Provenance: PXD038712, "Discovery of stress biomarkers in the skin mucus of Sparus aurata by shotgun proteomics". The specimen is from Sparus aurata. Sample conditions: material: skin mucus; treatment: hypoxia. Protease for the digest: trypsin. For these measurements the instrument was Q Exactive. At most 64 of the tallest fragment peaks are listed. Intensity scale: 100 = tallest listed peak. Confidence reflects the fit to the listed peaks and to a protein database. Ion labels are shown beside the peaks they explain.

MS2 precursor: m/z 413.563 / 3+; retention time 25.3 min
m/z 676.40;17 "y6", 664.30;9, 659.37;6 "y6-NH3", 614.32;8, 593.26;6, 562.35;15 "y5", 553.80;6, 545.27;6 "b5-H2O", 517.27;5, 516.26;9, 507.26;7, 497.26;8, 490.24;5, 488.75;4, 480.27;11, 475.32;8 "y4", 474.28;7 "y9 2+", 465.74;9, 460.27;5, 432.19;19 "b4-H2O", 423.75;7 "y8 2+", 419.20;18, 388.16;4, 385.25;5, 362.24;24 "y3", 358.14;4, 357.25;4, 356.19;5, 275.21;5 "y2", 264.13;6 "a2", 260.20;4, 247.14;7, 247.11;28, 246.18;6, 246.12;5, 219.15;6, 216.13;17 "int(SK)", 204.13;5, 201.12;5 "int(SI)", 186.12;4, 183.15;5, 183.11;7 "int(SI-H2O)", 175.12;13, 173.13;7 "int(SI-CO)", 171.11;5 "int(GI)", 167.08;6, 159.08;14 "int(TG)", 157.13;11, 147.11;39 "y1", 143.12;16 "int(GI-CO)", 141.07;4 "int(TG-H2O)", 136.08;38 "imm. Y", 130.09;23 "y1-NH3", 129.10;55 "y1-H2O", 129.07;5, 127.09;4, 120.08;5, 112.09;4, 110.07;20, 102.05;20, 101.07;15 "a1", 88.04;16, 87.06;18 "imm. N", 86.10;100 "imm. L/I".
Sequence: QYTGINSISKK
Probability correct: 0.99
Close rivals: none
PTMs: none | Molecular formula: C54H91N15O18 | Explained intensity: 61% | Bond coverage: 8 of 10 | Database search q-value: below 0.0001